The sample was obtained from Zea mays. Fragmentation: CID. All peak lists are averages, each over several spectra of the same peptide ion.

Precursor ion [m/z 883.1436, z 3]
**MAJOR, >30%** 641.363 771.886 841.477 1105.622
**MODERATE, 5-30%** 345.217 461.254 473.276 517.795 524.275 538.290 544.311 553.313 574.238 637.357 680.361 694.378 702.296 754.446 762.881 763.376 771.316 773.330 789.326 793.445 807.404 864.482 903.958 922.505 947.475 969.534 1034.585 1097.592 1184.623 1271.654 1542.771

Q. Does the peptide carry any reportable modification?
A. No modifications to list.

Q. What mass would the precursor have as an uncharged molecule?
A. Multiplying (m/z − 1.00728) by 3 gives a neutral mass of 2646.409 Da.

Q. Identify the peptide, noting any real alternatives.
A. LPAGAGAVGVAGLAPSSSSQQSLPAQVAR
Chance of being right: 0.99

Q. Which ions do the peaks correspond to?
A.
y3 +VAR	345.22
y4 +Q	473.28
y5 +A	544.31
y6 +P	641.36
y7 +L	754.45
y8 +S	841.48
y9 +Q	969.53
y10 +Q	1097.59
y11 +S	1184.62
y12 +S	1271.65
y15 +PSS	1542.77
y15(2+)	771.89
y16(2+) +A	807.40
b7	538.29
b8 +V	637.36
b9 +G	694.38
b10 +V	793.45
b11 +A	864.48
b13 +GL	1034.59
b14 +A	1105.62
y15-H2O(2+)	762.88
y15-NH3(2+)	763.38
int. PSSSSQ	574.24

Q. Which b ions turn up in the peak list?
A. b7, b8, b9, b10, b11, b13 and b14.